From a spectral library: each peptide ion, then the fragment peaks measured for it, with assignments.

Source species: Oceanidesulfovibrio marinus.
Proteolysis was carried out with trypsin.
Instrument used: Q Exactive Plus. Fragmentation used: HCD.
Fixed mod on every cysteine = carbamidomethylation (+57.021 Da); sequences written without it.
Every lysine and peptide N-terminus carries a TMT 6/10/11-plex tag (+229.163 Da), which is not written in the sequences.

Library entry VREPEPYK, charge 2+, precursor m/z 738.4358
136.075	44	imm Y
141.102	41	?
147.076	37	?
155.126	48	?
156.123	43	?
159.133	59	?
169.097	56	?
173.149	52	?
176.159	36	?
184.603	97	?
184.613	79	?
184.728	63	?
184.739	54	?
222.160	47	?
226.118	45	?
230.170	328	intact tag
248.181	125	?
301.242	32	a1
329.238	37	b1
362.202	55	?
367.229	47	?
372.188	78	?
376.275	147	y1
412.726	34	?
443.316	65	?
480.315	35	?
485.339	122	b2
559.805	35	?
574.319	42	y7^2
586.386	73	a3
597.357	34	b3-NH3
614.382	194	b3
636.391	397	y3
659.372	77	?
660.875	52	?
661.378	79	?
685.359	64	?
708.417	36	?
717.424	75	?
723.400	47	?
729.427	184	precursor-H2O^2
729.922	999	precursor-NH3^2
812.481	36	a5
823.452	41	b5-NH3
840.478	240	b5
862.486	242	y5
872.956	32	?
877.949	31	?
886.953	68	?
908.474	80	?
913.493	60	?
922.470	99	?
973.522	39	y6-H2O
991.527	46	y6
1006.519	25	?
1072.599	31	a7
1100.596	49	b7
1118.602	50	?
1246.702	60	?
1300.704	53	?
1303.718	41	?
1317.737	271	?
1320.746	229	?
1321.744	277	?
Confidence: 0.98

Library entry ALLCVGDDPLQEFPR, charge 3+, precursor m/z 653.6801
101.071	65	imm Q
116.017	99	?
120.081	104	imm F
133.043	600	imm C(cam)
157.097	57	VG internal
167.081	61	?
173.056	94	GD internal
175.119	224	y1
183.149	357	PL-CO internal
185.092	69	DP-CO internal
211.144	178	PL internal
213.087	61	DP internal
230.170	185	intact tag
232.111	95	CV-CO internal
238.118	43	?
255.145	156	y2-NH3
258.108	71	QE internal
260.106	46	CV internal
264.191	112	?
272.124	85	VGD internal
272.171	498	y2
272.704	86	?
288.082	103	GDD internal
298.702	159	?
301.207	176	b1
326.171	44	DPL internal
329.669	51	y5-H2O^2
339.202	134	PLQ internal
344.206	172	?
348.236	81	?
376.276	95	?
386.295	54	a2
387.150	132	VGDD internal
414.291	573	b2
419.240	403	y3
443.742	332	y7^2
468.245	66	PLQE internal
490.318	63	?
499.380	63	a3
527.375	895	b3
530.272	43	y4-H2O
542.350	51	?
544.402	69	?
548.282	366	y4
561.357	51	?
585.804	46	?
596.396	571	?
658.331	57	y5-H2O
659.316	105	y5-NH3
659.411	167	a4
676.341	519	y5
687.406	999	b4
690.397	44	?
758.479	46	a5
786.475	175	b5
789.425	203	y6
843.497	66	b6
886.478	948	y7
958.523	117	b7
1001.503	124	y8
1073.549	395	b8
1116.531	82	y9
1173.553	233	y10
1272.621	51	y11
Confidence: 0.99

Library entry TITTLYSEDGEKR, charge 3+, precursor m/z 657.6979
110.071	74	?
136.075	171	imm Y
158.092	58	y1-NH3
159.091	155	?
175.119	680	y1
176.159	50	?
183.112	39	?
220.573	43	?
226.154	55	?
230.170	321	intact tag
243.108	63	?
248.180	160	?
266.691	283	y2^2
284.139	45	?
331.217	69	b1
345.196	42	?
351.192	69	?
352.160	40	?
356.192	41	?
359.723	614	y4^2
370.172	50	?
376.274	81	?
417.236	133	y5^2
446.244	229	?
453.208	229	?
473.327	408	?
477.765	636	?
491.761	112	?
527.299	999	?
541.296	236	?
543.296	117	?
543.397	60	?
569.252	48	?
622.627	911	?
625.256	100	?
625.823	59	?
641.335	125	?
641.399	49	?
643.023	115	?
646.397	74	b4
649.317	39	?
651.700	84	precursor-H2O^3
701.377	56	?
707.335	94	?
729.376	242	?
759.479	95	b5
764.394	64	y11^2
768.257	40	?
785.287	476	?
787.282	45	?
820.943	42	y12^2
828.443	76	?
845.431	90	?
871.461	58	?
884.355	115	?
899.977	41	?
906.982	101	?
907.481	202	?
955.391	42	?
965.376	95	?
1021.401	39	?
1066.425	76	?
1137.490	39	?
1253.646	107	b9
Confidence: 0.99